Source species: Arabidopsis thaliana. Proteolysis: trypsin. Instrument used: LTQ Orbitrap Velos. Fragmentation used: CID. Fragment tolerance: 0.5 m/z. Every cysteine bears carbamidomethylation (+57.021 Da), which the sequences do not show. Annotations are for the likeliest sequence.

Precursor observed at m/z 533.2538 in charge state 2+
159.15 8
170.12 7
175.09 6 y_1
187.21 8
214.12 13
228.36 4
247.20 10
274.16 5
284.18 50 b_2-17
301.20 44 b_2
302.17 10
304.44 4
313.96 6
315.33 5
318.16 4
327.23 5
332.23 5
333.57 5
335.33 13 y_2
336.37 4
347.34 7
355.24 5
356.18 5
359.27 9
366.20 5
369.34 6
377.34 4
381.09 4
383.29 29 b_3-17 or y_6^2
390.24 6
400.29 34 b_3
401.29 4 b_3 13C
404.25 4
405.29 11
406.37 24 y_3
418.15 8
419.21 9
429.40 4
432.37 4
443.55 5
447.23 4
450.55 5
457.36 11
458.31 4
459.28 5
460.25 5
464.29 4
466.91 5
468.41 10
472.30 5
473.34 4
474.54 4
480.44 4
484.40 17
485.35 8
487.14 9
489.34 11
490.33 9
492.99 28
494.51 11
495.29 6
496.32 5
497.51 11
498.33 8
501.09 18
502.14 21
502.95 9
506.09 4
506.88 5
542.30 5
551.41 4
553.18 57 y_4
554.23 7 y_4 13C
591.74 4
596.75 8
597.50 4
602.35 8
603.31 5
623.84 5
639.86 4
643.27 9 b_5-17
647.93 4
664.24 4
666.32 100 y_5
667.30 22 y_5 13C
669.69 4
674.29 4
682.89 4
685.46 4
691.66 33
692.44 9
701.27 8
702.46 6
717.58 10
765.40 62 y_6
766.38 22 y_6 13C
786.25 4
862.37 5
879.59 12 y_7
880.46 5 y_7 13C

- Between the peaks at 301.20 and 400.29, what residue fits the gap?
  The difference is 99.09, which corresponds to valine (V), residue mass 99.07.

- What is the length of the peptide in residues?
  Number of residues: 8.

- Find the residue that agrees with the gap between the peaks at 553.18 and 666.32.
  Between the peaks lies a gap of 113.14, matching leucine or isoleucine (L/I), for which the residue mass is 113.08.

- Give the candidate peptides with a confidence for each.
  WNVIM(ox)ACR
Confidence in the match: 0.99

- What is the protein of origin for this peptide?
  Protochlorophyllide reductase B, chloroplastic (PORB, P21218), residues 114 to 121; it is shared, with other genes numbering 1.

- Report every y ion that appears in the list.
  y1, y2, y3, y4, y5, y6 and y7.

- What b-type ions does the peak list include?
  b2 and b3.

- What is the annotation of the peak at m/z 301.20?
  The signal at m/z 301.20 is annotated b_2: the first 2 residues (WN), charge 1+.